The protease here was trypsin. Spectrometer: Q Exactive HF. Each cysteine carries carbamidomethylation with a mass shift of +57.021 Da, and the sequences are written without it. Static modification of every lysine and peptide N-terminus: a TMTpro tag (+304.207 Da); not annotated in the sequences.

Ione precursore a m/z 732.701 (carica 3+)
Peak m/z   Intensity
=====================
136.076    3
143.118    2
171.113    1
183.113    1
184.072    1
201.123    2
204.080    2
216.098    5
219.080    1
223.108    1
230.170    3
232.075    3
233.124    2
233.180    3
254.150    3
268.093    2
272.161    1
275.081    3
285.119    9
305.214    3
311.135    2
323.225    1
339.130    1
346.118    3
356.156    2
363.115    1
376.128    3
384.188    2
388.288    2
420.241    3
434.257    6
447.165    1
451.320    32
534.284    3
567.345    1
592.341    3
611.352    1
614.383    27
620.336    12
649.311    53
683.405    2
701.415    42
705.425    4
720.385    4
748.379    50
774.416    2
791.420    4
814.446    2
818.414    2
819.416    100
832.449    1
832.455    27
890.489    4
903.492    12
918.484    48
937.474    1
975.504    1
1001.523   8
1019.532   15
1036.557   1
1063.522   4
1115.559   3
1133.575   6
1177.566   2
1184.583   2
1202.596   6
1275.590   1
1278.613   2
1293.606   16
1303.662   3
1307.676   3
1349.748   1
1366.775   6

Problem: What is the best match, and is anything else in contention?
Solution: DNDVAVTNCAMSYK [firm]

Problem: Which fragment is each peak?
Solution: 136.076 = immonium Y, 143.118 = int. VA-CO, 171.113 = int. VA, 183.113 = int. VT-H2O, 201.123 = int. VT, 204.080 = int. CA-CO, 216.098 = int. TN, 219.080 = int. MS, 232.075 = int. CA, 254.150 = int. AVT-H2O, 272.161 = int. AVT, 275.081 = int. NC, 305.214 = whole tag, 346.118 = int. NCA, 363.115 = int. CAM, 376.128 = int. TNC, 420.241 = b(1), 447.165 = int. TNCA, 451.320 = y(1), 534.284 = b(2), 614.383 = y(2), 649.311 = b(3), 683.405 = y(3)-H2O, 701.415 = y(3), 720.385 = a(4), 748.379 = b(4), 791.420 = a(5), 814.446 = y(4)-H2O, 819.416 = b(5), 832.455 = y(4), 890.489 = a(6), 903.492 = y(5), 918.484 = b(6), 1001.523 = b(7)-H2O, 1019.532 = b(7), 1063.522 = y(6), 1115.559 = b(8)-H2O, 1133.575 = b(8), 1177.566 = y(7), 1275.590 = b(9)-H2O, 1278.613 = y(8), 1293.606 = b(9)

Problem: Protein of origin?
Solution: Tenascin-R (Tnr, Q05546), residues 1280 to 1293.